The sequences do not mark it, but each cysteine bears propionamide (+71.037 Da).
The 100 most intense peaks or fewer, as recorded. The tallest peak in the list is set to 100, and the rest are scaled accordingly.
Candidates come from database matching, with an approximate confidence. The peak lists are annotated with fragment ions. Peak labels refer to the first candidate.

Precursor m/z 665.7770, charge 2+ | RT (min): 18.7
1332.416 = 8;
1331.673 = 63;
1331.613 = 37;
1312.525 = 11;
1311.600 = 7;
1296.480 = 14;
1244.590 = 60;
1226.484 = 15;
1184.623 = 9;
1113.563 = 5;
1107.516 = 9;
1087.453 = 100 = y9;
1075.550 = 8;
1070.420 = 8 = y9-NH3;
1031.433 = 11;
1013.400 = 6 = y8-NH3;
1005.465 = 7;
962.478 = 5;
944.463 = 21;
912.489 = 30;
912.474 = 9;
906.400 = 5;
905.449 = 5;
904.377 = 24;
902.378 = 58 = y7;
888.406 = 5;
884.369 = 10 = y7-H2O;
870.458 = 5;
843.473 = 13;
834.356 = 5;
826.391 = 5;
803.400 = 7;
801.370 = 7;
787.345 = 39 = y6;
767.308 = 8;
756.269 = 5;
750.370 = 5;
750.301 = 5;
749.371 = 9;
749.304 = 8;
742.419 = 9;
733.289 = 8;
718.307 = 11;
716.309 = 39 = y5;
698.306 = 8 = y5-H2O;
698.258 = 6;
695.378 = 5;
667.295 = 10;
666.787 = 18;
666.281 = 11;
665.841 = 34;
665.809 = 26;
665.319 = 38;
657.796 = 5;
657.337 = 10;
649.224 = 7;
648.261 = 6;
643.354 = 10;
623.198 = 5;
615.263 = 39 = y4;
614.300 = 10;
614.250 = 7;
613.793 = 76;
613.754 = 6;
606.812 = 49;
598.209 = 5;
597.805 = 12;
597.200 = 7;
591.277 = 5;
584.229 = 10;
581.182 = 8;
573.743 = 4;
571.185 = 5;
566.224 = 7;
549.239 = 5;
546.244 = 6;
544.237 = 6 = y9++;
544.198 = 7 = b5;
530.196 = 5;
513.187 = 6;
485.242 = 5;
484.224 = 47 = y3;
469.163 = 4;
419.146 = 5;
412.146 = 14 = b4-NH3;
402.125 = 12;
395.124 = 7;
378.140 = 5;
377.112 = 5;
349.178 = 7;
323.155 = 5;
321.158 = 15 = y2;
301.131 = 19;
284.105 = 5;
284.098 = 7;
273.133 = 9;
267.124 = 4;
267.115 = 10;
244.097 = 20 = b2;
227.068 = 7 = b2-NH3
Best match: NEGQDATMYCK
Confidence: 99%
Lower-ranked matches: -
Modified residues: only the fixed ones; Formula: C53H83N15O21S2; Monoisotopic mass: 1329.5329 Da; Backbone bonds with an ion: 7 of 10; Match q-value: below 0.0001; Organism: Homo sapiens

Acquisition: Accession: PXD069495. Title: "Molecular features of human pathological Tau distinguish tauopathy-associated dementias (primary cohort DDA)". Sample from Homo sapiens. Sample details: material: cerebral cortex; clinical group: chronic traumatic encephalopathy; extract: sarkosyl-insoluble fraction. Protein cleavage by trypsin. Acquired on timsTOF Pro.